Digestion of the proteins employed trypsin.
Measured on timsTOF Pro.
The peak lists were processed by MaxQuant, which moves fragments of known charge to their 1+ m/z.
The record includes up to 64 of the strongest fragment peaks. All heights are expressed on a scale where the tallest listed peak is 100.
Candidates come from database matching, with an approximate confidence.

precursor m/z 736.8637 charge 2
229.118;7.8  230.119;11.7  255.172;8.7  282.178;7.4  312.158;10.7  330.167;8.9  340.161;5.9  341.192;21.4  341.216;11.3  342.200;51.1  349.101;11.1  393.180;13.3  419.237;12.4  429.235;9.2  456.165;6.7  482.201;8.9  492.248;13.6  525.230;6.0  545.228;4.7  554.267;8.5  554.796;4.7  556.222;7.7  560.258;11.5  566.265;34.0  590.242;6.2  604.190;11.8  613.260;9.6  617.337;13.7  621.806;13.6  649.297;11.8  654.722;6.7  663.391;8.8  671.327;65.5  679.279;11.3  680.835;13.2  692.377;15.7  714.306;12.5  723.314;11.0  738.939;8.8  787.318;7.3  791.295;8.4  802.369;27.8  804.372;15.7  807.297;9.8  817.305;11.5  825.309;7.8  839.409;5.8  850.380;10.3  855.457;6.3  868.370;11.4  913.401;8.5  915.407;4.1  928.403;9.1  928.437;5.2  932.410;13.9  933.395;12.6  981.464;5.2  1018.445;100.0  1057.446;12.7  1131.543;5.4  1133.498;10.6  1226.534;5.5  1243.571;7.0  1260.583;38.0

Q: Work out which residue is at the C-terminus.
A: K (lysine).

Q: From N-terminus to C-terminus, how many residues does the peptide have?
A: It contains 13 residues.

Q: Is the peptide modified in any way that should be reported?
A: Modified: yes (carbamidomethylation on C9).

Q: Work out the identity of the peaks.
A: 341.19 = y3+; 671.33 = y6+; 802.37 = y7+; 1018.45 = y9+; 1131.54 = y10+; 566.27 = y10++; 1260.58 = y11+; 342.20 = b3+; 393.18 = y7-NH3++; 913.40 = y8-H2O+; 229.12 = internal-VE; 312.16 = internal-EIS-H2O; 330.17 = internal-EIS; 349.10 = internal-MGC[Carbamidomethyl]; 429.24 = internal-VEIS

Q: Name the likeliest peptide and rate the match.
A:
1. LVEISEMGC[Carbamidomethyl]LHGK (prob. 0.99)

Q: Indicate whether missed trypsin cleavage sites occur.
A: No, none.